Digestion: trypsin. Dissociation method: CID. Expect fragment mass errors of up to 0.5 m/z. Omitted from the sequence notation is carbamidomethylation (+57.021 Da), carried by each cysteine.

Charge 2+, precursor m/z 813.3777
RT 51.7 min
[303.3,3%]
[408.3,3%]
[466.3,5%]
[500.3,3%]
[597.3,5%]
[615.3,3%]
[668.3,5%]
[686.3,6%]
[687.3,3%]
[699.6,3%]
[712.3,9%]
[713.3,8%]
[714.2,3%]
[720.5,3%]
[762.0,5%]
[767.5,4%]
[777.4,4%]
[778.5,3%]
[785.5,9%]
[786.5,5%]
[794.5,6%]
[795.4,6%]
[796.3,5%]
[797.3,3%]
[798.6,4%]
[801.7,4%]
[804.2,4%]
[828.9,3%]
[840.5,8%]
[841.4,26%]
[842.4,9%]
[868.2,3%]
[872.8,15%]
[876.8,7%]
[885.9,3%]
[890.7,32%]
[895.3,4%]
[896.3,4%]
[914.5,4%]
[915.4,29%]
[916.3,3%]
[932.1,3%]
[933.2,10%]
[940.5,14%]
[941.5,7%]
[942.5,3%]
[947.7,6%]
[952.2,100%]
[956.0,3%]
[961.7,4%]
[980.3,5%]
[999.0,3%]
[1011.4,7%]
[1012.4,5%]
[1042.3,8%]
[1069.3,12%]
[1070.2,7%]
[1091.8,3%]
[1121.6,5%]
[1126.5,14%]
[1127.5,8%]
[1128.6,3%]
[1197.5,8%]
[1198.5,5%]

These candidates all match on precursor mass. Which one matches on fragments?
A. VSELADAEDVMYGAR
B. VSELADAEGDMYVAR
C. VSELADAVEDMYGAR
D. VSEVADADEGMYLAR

VSELADAVEDMYGAR, listed as C. Matched b and y ions per candidate: 11 for A, 9 for B, 15 for C and 2 for D.

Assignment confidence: 99%
Peak labels: 303.3: y3 | 466.3: y4 | 712.3: y6 | 841.4: y7 | 940.5: y8 | 1126.5: y10 | 1197.5: y11 | 500.3: b5 | 615.3: b6 | 686.3: b7 | 785.5: b8 | 914.5: b9 | 668.3: b7-H2O | 767.5: b8-H2O | 687.3: b7 13C | 786.5: b8 13C | 842.4: y7 13C | 941.5: y8 13C | 1127.5: y10 13C | 1198.5: y11 13C